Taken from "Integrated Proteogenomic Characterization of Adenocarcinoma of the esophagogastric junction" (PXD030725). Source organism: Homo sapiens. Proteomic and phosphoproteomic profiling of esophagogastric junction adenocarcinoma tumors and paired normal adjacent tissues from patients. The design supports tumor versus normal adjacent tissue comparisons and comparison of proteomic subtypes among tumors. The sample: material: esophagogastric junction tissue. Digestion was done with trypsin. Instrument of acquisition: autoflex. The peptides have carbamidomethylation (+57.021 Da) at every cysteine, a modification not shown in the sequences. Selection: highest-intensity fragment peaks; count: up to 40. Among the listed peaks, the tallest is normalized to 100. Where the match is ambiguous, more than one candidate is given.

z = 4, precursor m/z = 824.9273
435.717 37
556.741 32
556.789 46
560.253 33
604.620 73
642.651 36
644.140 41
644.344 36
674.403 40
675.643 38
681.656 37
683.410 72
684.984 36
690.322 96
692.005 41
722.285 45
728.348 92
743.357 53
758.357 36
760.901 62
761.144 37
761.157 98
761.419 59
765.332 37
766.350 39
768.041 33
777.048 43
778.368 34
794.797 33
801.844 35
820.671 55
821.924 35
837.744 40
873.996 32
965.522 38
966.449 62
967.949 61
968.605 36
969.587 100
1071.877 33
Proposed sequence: CPHQLEPHQIQGMDFIHIFPVVQWLVK (weak, 60%)
Observed mass: 3295.680 Da
Peak annotations: 690.322 = b17^3, 683.410 = y11^2, 966.449 = b16^2, 820.671 = prec-NH3^4, 777.048 = b19^3, 765.332 = b6, 968.605 = y8